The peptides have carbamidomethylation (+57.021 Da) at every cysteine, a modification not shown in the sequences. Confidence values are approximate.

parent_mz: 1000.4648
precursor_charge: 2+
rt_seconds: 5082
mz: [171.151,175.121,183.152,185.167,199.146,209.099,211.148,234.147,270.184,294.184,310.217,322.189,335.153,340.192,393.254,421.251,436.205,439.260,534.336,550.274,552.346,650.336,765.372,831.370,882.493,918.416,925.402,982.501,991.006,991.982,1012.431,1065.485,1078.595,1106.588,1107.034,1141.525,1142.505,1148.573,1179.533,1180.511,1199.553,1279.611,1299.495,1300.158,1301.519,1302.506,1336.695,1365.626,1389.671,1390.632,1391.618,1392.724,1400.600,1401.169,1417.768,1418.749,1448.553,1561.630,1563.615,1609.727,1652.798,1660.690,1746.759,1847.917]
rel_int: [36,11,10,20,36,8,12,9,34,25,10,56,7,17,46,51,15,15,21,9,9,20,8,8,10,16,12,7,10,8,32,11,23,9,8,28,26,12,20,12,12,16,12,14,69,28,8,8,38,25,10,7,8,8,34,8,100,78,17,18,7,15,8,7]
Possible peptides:
#1 EPLVLFCESCDTLTCR: 99%
Molecular formula: C83H134N22O29S3 | Calculated mass: 1998.8849 Da | Error: +15.1 ppm | Share of listed intensity explained: 31% | Species: Homo sapiens
Assigned peaks:
1448.553: y11
1301.519: y10
421.251: b4-H2O
1012.431: y8
534.336: b5-H2O
650.336: y5
340.192: b3
439.260: b4
436.205: y3
925.402: y7
175.121: y1
310.217: int. PLV
552.346: b5
765.372: y6
335.153: y2

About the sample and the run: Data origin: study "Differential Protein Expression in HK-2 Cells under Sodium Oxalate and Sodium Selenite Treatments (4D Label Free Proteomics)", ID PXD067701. Sample: Homo sapiens. The digest was prepared with trypsin. Mass spectrometer Q Exactive, fragmentation HCD.